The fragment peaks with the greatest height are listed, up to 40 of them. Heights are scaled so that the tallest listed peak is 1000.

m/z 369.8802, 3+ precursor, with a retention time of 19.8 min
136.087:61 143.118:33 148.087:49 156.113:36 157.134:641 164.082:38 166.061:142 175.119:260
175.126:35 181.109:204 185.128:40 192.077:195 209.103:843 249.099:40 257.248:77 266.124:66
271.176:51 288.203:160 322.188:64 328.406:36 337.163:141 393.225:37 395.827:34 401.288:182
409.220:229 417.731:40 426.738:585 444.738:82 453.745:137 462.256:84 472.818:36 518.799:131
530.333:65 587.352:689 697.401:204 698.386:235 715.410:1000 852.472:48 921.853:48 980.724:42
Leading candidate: ALAHQGEILR, probability 99%
PTMs: none | Calculated monoisotopic mass: 1106.6196 Da | Mass error: -0.8 ppm | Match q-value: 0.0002 | Protein: Alcohol dehydrogenase (THSYN_01175, A0A2K8U2A2) | Residues: 278-287
Marked peaks:
157.134: a2
175.119: y1
181.109: internal AH-CO
185.128: b2
209.103: internal AH
266.124: internal HQ
271.176: y2-NH3
288.203: y2
322.188: internal LAH
337.163: internal AHQ
393.225: b4
401.288: y3
417.731: y7-H2O^2
426.738: y7^2
453.745: y8-NH3^2
462.256: y8^2
518.799: y9^2
530.333: y4
587.352: y5
697.401: y6-H2O
698.386: y6-NH3
715.410: y6
852.472: y7

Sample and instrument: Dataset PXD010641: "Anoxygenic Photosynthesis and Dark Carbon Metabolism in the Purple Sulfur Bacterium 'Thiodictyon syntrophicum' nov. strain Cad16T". Sample: Candidatus Thiodictyon syntrophicum str. Cad16. Proteins were subjected to digestion with trypsin. The fragmentation method was HCD, and the measurements were made on Q Exactive.